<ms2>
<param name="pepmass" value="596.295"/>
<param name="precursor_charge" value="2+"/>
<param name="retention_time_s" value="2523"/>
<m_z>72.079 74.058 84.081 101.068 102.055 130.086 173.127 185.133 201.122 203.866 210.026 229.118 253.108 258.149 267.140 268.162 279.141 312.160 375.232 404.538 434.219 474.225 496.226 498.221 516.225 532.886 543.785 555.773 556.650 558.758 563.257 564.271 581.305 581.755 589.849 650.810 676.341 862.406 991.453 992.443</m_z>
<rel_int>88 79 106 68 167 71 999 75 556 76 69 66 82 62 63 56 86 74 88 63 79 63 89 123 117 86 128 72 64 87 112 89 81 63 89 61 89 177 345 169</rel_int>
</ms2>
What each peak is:
72.08	Imm-V
74.06	Imm-T
102.06	Imm-E
173.13	a2
201.12	b2
229.12	internal VE
434.22	y3
496.23	y8(2+)
498.22	b5-18
516.23	b5
563.26	y4
676.34	y5
862.41	y7
991.45	y8
Likeliest peptide: TVEDALEMQR
Confidence: probable, 90%
Close rivals: none close
Molecular formula: C48H82N14O19S
Share of listed intensity explained: 60%
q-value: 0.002
Cleavage: one end was not made by the enzyme
Order not shown by the fragments: T1-V2, D4-A5, M8-R10

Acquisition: The sample is from Haloferax mediterranei ATCC 33500. Recorded for this sample: strain: R-4 (ATCC 33500); material: membrane fraction (detergent micelles); genotype: wild type; treatment: anaerobic with 50 mM nitrate (denitrifying); time: 6 days anaerobic incubation; medium: 20% salt water with 0.5% yeast extract; extract: Triton X-100 solubilised membrane proteins; method: reversed-phase peptide LC, positive ESI QTOF, Auto MS/MS. The protease here was trypsin. The fragments were produced by CID.